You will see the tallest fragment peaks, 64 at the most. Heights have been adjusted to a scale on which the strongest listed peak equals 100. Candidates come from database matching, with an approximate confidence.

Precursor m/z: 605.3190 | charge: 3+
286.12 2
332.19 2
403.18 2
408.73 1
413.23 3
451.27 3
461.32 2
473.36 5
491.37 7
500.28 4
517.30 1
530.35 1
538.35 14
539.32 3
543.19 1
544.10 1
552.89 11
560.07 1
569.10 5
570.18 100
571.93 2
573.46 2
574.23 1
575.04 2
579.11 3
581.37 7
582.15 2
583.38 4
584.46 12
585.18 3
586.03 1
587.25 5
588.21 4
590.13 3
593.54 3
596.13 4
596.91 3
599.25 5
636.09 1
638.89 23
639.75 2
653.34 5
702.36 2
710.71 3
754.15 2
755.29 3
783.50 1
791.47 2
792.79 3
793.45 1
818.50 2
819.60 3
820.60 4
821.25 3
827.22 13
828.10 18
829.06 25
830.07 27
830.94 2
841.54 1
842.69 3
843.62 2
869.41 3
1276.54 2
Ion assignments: y1 +K(tmtpro) 451.27; y2 +S 538.35; y3 +D 653.34; y5 +SE 869.41; b5²⁺ 473.36; b7²⁺ +SE 581.37; b8 +D 1276.54; b8²⁺ 638.89; y2 iso1 539.32
Possible sequences: {"(tmtpro)-RPEEESEDSK(tmtpro)": "99%"}
Molecular formula: C63[13C]14H126N16[15N]4O29
Precursor mass error: +0.1 ppm
Bonds covered: 4 of 9
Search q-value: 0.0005
Protein: NEDD4-binding protein 2 (N4BP2, Q86UW6)
Residues whose order the peaks leave open: R1-E5, S6-E7

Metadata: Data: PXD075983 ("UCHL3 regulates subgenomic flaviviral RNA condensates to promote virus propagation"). Species sampled: Homo sapiens. Recorded for this sample: strain: HEK293; material: streptavidin pulldown of cell lysate; extract: biotinylated proteins (BASU proximity labelling, streptavidin enrichment); mixed conditions: ZIKV sfRNA-BoxB or control RNA motif, Zika virus or mock infection. Proteolysis: trypsin. The peptide ions were fragmented by CID; the mass spectrometer was Q Exactive HF. Fragment tolerance: 0.5 m/z.